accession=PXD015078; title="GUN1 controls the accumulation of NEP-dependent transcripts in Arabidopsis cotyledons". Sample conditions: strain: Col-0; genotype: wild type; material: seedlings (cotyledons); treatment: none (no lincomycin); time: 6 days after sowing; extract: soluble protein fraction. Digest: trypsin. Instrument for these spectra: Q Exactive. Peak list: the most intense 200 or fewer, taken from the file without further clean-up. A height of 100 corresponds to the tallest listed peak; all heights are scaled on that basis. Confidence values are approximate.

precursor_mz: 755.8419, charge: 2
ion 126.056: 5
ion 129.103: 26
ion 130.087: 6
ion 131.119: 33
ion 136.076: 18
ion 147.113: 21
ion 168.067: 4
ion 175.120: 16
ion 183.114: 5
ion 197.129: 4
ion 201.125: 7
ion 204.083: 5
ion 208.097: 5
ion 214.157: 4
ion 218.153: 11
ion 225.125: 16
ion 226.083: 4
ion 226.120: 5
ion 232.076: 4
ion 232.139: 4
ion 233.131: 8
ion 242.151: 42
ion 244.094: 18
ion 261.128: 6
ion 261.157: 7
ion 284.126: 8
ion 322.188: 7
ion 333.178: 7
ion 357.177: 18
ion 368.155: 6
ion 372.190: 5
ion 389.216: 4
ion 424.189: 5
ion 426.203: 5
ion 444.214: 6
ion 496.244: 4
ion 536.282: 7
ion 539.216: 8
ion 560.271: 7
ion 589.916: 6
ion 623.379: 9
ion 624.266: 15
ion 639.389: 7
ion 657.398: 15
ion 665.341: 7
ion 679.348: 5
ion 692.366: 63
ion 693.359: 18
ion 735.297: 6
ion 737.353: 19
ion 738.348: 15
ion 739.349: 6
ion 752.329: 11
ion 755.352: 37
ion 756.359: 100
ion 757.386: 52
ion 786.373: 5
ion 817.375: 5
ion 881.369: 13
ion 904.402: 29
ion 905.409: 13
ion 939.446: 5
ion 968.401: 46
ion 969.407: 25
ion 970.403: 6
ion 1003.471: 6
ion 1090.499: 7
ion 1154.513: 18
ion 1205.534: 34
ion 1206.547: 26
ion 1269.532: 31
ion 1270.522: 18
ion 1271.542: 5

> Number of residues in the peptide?
Residue count: 13.

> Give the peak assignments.
129.103 y1-18 | 130.087 y1-17 | 147.113 y1 | 214.157 a2 | 225.125 b2-17 | 242.151 b2 | 357.177 b3 | 368.155 y6-17(2+) | 426.203 b4-18 | 444.214 b4 | 560.271 y5-64 | 624.266 y5 | 735.297 y6-17 | 752.329 y6 | 817.375 y7-64 | 881.369 y7 | 904.402 y8-64 | 905.409 y8-64 13C | 968.401 y8 | 969.407 y8 13C | 970.403 y8 13C2 | 1003.471 y9-64 | 1090.499 y10-64 | 1154.513 y10 | 1205.534 y11-64 | 1206.547 y11-64 13C | 1269.532 y11

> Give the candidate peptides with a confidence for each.
LQDSVSEQSNM(ox)EK, probability 99%

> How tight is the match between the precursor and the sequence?
We calculate m/z 755.8381, so the error is +5.0 ppm.

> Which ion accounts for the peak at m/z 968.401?
m/z 968.401 is labelled y8, which refers to the last 8 residues (SEQSNMEK), charge 1+.

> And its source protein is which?
Nuclear-pore anchor (NUA, A4GSN8), residues 476 to 488 (not unique: other genes encoding it, 2).